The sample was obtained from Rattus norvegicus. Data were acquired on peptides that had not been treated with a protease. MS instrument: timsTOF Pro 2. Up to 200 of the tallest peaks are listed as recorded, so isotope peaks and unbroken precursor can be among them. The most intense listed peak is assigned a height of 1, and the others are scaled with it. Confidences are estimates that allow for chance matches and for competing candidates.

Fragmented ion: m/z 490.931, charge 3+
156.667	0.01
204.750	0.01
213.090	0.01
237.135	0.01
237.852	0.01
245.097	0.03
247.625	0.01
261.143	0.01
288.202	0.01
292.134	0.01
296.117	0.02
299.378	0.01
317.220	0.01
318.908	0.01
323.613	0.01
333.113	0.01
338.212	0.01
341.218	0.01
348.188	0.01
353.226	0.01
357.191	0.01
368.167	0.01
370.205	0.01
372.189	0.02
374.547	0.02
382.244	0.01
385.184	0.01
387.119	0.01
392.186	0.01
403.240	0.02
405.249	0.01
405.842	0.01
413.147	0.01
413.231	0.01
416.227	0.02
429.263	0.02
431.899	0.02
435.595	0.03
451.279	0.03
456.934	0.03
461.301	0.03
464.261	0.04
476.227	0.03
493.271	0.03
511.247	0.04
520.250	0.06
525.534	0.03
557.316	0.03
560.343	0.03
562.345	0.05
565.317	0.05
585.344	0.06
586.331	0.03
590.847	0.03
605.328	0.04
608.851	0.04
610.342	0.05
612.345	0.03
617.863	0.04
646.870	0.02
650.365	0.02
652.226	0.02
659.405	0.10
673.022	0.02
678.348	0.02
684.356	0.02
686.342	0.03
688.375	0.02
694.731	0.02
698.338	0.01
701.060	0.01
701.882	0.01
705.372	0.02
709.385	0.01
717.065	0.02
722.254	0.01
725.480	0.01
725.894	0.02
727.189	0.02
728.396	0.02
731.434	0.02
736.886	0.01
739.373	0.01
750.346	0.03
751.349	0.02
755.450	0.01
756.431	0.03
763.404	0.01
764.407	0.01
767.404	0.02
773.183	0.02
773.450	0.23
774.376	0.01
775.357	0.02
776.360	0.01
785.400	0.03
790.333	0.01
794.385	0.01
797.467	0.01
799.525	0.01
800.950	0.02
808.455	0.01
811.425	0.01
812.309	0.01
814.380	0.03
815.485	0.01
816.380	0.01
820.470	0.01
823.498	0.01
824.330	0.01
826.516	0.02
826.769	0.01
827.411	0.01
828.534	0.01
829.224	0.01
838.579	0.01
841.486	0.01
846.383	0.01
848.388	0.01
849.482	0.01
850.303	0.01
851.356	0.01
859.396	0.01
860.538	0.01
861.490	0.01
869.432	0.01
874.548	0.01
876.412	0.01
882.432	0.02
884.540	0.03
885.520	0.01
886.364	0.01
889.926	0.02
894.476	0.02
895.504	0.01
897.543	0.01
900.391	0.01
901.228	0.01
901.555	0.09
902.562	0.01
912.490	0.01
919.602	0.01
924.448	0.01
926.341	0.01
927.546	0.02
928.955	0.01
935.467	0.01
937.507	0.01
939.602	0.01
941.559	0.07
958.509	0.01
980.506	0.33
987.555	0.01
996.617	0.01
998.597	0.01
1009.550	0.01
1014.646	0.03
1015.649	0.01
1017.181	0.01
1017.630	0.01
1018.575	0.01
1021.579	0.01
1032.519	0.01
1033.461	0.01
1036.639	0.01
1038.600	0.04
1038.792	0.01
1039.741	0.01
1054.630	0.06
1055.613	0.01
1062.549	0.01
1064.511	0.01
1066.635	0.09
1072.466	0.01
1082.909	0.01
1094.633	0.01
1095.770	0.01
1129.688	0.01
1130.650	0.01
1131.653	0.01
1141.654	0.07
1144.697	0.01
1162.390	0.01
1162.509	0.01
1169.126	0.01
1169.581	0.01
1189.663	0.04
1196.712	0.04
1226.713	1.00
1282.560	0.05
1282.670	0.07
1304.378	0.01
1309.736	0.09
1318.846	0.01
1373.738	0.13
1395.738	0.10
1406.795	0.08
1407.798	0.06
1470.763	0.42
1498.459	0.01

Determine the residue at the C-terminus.
Glycine, written G.

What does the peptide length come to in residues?
It contains 13 residues.

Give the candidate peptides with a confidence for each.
{"PM(+15.99)PDLKNVRSKIG": 0.99}

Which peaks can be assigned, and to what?
245.10  b2
317.22  y3
451.28  y8^2
560.34  y5
565.32  y10^2
605.33  y11-17^2
659.41  y6
678.35  y12-18^2
698.34  b6
755.45  y7-18
756.43  y7-17
773.45  y7
794.39  b7-18
884.54  y8-17
901.56  y8
902.56  y8 13C
996.62  y9-18
1014.65  y9
1015.65  y9 13C
1129.69  y10
1226.71  y11
1282.67  b11
1309.74  y12-64
1373.74  y12
1395.74  b12

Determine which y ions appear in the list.
y3, y5, y6, y7, y8, y9, y10, y11 and y12.

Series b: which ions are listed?
b2, b6, b11 and b12.

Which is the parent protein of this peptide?
Microtubule-associated protein tau (Mapt, P19332), residues 560 to 572; number of other genes with the same peptide: 1.

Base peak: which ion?
The peak at m/z 1226.713 is y11: the last 11 residues (PDLKNVRSKIG), charge 1+.